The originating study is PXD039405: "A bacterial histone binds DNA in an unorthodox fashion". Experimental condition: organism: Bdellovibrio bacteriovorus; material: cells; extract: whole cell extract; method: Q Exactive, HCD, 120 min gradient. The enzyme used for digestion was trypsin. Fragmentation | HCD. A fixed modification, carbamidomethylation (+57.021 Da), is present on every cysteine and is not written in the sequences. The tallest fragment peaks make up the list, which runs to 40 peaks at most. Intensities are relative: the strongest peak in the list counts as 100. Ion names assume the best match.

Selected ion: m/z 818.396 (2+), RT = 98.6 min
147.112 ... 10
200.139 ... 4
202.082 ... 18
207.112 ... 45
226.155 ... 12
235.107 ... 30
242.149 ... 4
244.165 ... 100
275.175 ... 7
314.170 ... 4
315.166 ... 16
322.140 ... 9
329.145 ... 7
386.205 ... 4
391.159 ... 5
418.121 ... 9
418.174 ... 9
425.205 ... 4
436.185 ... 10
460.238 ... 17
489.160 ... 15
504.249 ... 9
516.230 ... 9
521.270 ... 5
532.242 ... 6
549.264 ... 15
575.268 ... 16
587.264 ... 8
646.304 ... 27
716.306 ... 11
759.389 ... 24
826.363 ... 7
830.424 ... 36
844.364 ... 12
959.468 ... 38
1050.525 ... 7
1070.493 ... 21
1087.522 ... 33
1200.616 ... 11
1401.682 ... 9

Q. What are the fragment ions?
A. {"147.11": "y1", "202.08": "internal SN", "207.11": "a2", "226.16": "y2-H2O", "235.11": "b2", "242.15": "internal LQ", "244.17": "y2", "314.17": "internal EAL", "315.17": "internal SNL", "322.14": "b3", "329.15": "internal QEA", "418.17": "b4-H2O", "436.19": "b4", "460.24": "y4", "521.27": "a5", "532.24": "b5-NH3", "549.26": "b5", "575.27": "y5", "646.30": "y6", "759.39": "y7", "830.42": "y8", "959.47": "y9", "1070.49": "y10-NH3", "1087.52": "y10", "1200.62": "y11", "1401.68": "y13"}

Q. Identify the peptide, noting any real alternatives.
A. AYSNLQEALADTDPK (confident, 99%)